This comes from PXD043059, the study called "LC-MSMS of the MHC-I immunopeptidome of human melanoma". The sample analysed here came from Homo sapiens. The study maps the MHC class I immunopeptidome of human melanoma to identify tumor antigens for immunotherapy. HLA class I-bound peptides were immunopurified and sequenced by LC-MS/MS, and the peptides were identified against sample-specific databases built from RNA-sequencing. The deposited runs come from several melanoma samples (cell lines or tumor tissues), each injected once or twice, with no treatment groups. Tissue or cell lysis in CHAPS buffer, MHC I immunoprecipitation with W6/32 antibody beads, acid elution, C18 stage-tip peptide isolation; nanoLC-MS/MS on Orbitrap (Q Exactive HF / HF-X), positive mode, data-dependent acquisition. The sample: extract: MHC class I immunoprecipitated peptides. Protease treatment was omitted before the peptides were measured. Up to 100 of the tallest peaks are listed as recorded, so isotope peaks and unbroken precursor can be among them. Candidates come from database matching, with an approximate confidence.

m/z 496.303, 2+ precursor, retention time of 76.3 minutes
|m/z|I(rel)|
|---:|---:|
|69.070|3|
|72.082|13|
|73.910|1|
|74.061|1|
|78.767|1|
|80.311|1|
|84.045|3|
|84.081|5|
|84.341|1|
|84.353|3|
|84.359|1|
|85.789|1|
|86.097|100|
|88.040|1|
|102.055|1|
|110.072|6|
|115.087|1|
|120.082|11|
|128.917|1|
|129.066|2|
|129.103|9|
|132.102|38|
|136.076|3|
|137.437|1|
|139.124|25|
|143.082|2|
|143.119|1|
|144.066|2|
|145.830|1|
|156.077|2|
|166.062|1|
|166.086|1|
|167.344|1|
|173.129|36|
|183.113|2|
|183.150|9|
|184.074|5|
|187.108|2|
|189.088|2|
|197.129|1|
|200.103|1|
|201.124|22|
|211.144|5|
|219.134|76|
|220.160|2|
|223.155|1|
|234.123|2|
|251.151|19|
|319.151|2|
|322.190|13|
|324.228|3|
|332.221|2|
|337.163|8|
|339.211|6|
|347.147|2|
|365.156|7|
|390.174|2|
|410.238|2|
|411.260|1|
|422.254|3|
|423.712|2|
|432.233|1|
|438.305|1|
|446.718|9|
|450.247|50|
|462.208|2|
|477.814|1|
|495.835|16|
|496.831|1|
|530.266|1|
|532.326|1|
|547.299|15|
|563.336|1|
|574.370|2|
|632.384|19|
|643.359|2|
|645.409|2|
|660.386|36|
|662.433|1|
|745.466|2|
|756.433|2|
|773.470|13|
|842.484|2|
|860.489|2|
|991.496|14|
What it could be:
1) LHAQPIISI [0.99]
PTMs: none; Molecular formula: C46H78N12O12; Theoretical neutral mass: 990.5862 Da; Matched intensity: 64%; Residues the ladder does not order: L1-H2
Annotation: Q-NH3 immonium 84.05, L/I immonium 86.10, H immonium 110.07, y1 132.10, int(PI-CO) 183.15, int(AQ) 200.10, y2-H2O 201.12, int(PI) 211.14, y2 219.13, a2 223.16, b2 251.15, b3 322.19, int(PII) 324.23, y3 332.22, int(HAQ) 337.16, int(AQPI) 410.24, int(PIIS) 411.26, a4 422.25, b4-H2O 432.23, b4 450.25, b5 547.30, b6-NH3 643.36, b6 660.39, b7-NH3 756.43, b7 773.47, b8-H2O 842.48